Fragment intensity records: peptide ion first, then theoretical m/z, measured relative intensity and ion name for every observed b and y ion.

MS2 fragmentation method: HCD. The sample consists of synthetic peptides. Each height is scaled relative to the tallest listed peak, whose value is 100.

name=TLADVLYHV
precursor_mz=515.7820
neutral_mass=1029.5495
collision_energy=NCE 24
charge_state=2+
- 816.43  100 (y7)
- 215.14  46 (b2)
- 745.39  18 (y6)
- 531.29  9 (y4)
- 630.36  8 (y5)
- 255.15  7 (y2)
- 286.18  7 (b3)
- 418.21  6 (y3)
- 401.20  4 (b4)
- 500.27  3 (b5)
- 465.26  2 (y8^2+)
- 929.51  2 (y8)
- 457.24  2 (b8^2+)
- 613.36  1 (b6)
- 408.72  1 (y7^2+)
- 913.48  1 (b8)
- 776.42  1 (b7)
- 315.68  1 (y5^2+)
- 118.09  1 (y1)

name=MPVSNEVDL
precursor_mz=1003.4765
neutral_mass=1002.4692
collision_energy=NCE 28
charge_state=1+
- 658.29  100 (b6)
- 872.38  58 (b8)
- 757.35  57 (b7)
- 328.17  46 (b3)
- 529.24  24 (b5)
- 415.20  18 (b4)
- 229.10  13 (b2)

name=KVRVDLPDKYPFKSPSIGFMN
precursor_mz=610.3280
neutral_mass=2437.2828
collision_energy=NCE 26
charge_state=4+
- 133.06  100 (y1)
- 725.74  95 (b19^3+)
- 676.71  50 (b18^3+)
- 607.85  50 (b10^2+)
- 769.42  39 (b20^3+)
- 264.10  22 (y2)
- 1088.10  21 (b19^2+)
- 526.32  21 (b9^2+)
- 657.71  16 (b17^3+)
- 729.91  15 (b12^2+)
- 1014.57  10 (b18^2+)
- 793.96  9 (b13^2+)
- 598.37  8 (b5)
- 620.01  8 (b16^3+)
- 711.45  7 (b6)
- 356.23  7 (b6^2+)
- 299.69  7 (b5^2+)
- 529.64  6 (b13^3+)
- 405.57  5 (b10^3+)
- 462.27  4 (b8^2+)
- 558.65  3 (b14^3+)
- 404.76  3 (b7^2+)

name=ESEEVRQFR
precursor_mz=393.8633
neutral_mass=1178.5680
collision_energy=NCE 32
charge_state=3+
- 353.21  100 (y5^2+)
- 482.25  88 (y7^2+)
- 417.73  85 (y6^2+)
- 525.77  61 (y8^2+)
- 303.68  30 (y4^2+)
- 450.25  21 (y3)
- 175.12  18 (y1)
- 322.19  11 (y2)
- 217.08  7 (b2)
- 346.12  2 (b3)

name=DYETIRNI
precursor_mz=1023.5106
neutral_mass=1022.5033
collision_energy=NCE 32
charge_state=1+
- 908.48  100 (y7)
- 616.38  28 (y5)
- 509.19  25 (b4)
- 778.37  24 (b6)
- 279.10  20 (b2)
- 408.14  18 (b3)
- 402.25  11 (y3)
- 892.42  9 (b7)
- 622.27  5 (b5)
- 515.33  5 (y4)
- 745.42  4 (y6)
- 246.14  4 (y2)

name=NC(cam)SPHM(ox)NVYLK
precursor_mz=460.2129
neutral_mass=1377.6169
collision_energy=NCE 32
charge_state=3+
- 147.11  100 (y1)
- 509.26  84 (y8^2+)
- 460.74  66 (y7^2+)
- 423.26  64 (y3)
- 260.20  49 (y2)
- 275.08  19 (b2)
- 783.41  17 (y6)
- 636.37  15 (y5)
- 552.78  10 (y9^2+)

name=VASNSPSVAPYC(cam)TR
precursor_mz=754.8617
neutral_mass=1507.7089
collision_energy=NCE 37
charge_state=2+
- 1050.50  100 (y9)
- 696.31  73 (y5)
- 767.35  54 (y6)
- 953.45  22 (y8)
- 1137.54  20 (y10)
- 171.11  18 (b2)
- 866.42  16 (y7)
- 175.12  7 (y1)
- 258.14  6 (b3)
- 1338.61  5 (y12)
- 1251.58  5 (y11)
- 459.22  5 (b5)
- 276.17  4 (y2)
- 436.20  4 (y3)
- 599.26  3 (y4)
- 525.76  3 (y9^2+)
- 372.19  2 (b4)
- 1409.65  1 (y13)
- 626.29  1 (y11^2+)
- 643.30  1 (b7)

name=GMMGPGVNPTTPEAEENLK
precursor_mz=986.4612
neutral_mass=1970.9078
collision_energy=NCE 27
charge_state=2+
- 1228.61  100 (y11)
- 1342.65  64 (y12)
- 929.46  57 (y8)
- 798.40  53 (y15^2+)
- 826.91  33 (y16^2+)
- 630.27  22 (b7)
- 744.32  14 (b8)
- 892.43  13 (y17^2+)
- 1030.51  12 (y9)
- 1043.46  7 (b11)
- 1595.79  7 (y15)
- 1131.55  7 (y10)
- 703.36  6 (y6)
- 503.28  5 (y4)
- 1441.72  5 (y13)
- 531.21  5 (b6)
- 632.33  5 (y5)
- 671.83  3 (y12^2+)
- 1498.74  3 (y14)
- 614.81  3 (y11^2+)
- 374.24  3 (y3)
- 1652.81  3 (y16)
- 377.13  2 (b4)
- 942.42  2 (b10)
- 189.07  2 (b2)
- 320.11  2 (b3)
- 147.11  2 (y1)
- 260.20  1 (y2)
- 832.40  1 (y7)
- 841.37  1 (b9)
- 1340.60  1 (b14)
- 1469.64  1 (b15)
- 1712.73  1 (b17)
- 1825.81  1 (b18)
- 1269.56  1 (b13)

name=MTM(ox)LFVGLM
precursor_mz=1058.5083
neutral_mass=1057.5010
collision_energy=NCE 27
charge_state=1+
- 493.21  100 (b4)
- 380.13  89 (b3)
- 640.28  67 (b5)
- 233.10  47 (b2)
- 739.35  39 (b6)
- 263.14  17 (y2)
- 150.06  15 (y1)
- 566.30  14 (y5)